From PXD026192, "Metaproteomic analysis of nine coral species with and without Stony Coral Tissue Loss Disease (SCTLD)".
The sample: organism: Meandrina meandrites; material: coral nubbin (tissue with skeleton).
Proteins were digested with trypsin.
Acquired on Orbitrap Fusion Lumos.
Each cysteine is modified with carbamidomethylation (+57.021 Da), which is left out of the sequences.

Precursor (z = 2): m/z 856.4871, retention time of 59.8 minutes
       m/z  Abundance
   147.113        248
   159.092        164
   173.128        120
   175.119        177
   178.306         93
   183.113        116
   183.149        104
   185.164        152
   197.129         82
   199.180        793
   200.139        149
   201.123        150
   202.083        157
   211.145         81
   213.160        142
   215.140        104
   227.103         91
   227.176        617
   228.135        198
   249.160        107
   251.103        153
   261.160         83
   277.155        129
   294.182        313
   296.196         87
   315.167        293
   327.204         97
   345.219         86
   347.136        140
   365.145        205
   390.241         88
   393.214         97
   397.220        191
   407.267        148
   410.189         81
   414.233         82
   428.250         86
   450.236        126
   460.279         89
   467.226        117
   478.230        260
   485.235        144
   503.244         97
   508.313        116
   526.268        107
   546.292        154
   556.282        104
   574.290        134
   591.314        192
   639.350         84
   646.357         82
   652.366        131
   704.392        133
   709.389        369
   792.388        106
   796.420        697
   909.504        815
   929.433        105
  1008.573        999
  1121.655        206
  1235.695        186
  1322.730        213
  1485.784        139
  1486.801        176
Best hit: ILYSNIVLSGGSTLFK, very strong
Mods: none; Chemical formula: C80H130N18O23; Explained intensity: 76%; Bond coverage: 13 of 15; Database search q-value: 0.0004; Neutral mass: 1710.960 Da; Order not fixed by the main ion series: G11-S12
Fragment annotation:
147.113	y1
173.128	int(LS-28)
183.113	int(LS-18)
185.164	int(IV-28)
197.129	int(TL-18)
199.180	a2
200.139	int(NI-28)
201.123	int(LS)
202.083	int(SN)
213.160	int(IV)
215.140	int(TL)
227.176	b2
228.135	int(NI)
251.103	int(YS)
261.160	int(LF)
277.155	y2-17
294.182	y2
315.167	int(SNI)
327.204	int(NIV)
347.136	int(YSN-18)
365.145	int(YSN)
390.241	b3
407.267	y3
414.233	int(SNIV)
478.230	int(LYSN)
508.313	y4
574.290	b5-17
591.314	b5
652.366	y6
704.392	b6
709.389	y7
796.420	y8
909.504	y9
1008.573	y10
1121.655	y11
1235.695	y12
1322.730	y13
1485.784	y14